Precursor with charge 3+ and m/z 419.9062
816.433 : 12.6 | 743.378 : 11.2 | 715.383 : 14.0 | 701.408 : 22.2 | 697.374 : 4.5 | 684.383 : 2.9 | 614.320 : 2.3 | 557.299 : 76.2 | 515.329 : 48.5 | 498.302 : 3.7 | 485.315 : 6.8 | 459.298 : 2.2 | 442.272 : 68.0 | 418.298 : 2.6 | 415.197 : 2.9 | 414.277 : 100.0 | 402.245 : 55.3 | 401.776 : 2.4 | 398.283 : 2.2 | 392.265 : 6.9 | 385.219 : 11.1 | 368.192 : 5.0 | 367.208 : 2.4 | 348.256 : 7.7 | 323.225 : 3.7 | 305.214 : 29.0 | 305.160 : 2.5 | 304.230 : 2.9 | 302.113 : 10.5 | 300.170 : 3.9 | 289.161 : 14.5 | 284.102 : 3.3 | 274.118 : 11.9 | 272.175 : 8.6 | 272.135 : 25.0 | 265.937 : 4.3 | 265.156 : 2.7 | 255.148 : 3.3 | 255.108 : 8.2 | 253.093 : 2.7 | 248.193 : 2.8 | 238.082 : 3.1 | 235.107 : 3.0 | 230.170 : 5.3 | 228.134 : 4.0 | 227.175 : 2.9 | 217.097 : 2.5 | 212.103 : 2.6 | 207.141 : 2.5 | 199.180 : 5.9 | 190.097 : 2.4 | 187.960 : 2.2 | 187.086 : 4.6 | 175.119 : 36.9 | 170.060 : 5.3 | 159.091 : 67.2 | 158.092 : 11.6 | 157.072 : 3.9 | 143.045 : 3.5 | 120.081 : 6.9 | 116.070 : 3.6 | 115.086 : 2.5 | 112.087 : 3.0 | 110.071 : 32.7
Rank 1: [+304.2071]-HDWIINR [almost certain]
Mods: a TMTpro tag on the N-terminus
Precursor error: +1.4 ppm
Backbone bonds with an ion: 6 of 6
Measured neutral mass: 1256.697 Da
Stretches of unproven order: none
Peak labels: immonium H = 110.071, immonium R-NH3 = 112.087, y1-NH3 = 158.092, immonium W = 159.091, y1 = 175.119, int II-CO = 199.180, int II = 227.175, int IN = 228.134, y2-NH3 = 272.135, int WI-CO = 272.175, int DW-CO = 274.118, y2 = 289.161, int WI = 300.170, int DW = 302.113, tag ion = 305.214, y3-NH3 = 385.219, y3 = 402.245, a1 = 414.277, int DWI = 415.197, b1 = 442.272, y4-NH3 = 498.302, y4 = 515.329, b2 = 557.299, y5-NH3 = 684.383, y5 = 701.408, a3 = 715.383, b3 = 743.378, y6 = 816.433

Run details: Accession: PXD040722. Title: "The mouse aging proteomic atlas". Organism: Mus musculus. The sample: strain: C57BL/6J; genotype: wild type; mixed in run: ages 6, 15, 24 and 30 months. Digestion: trypsin. MS instrument: Orbitrap Fusion Lumos.